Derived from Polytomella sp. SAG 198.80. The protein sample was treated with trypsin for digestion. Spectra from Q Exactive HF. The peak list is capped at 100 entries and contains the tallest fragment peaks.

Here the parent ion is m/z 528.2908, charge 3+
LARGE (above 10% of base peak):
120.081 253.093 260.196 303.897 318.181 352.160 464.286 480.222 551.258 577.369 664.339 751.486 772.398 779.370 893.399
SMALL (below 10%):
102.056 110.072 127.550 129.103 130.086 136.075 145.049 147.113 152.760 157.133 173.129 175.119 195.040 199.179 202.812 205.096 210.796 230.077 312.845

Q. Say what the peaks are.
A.
m/z 147.113: y1
m/z 260.196: y2
m/z 464.286: y4
m/z 577.369: y5
m/z 253.093: b2
m/z 352.160: b3
m/z 480.222: b4
m/z 551.258: b5
m/z 664.339: b6
m/z 779.370: b7
m/z 893.399: b8
m/z 129.103: y1-H2O
m/z 130.086: y1-NH3
m/z 205.096: int(GF)
m/z 230.077: int(DN)
m/z 318.181: int(LGF)
m/z 110.072: imm(H)
m/z 120.081: imm(F)

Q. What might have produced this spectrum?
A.
1. DHVQALDNILGFLK: 0.99

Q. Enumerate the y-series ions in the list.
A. y1, y2, y4 and y5.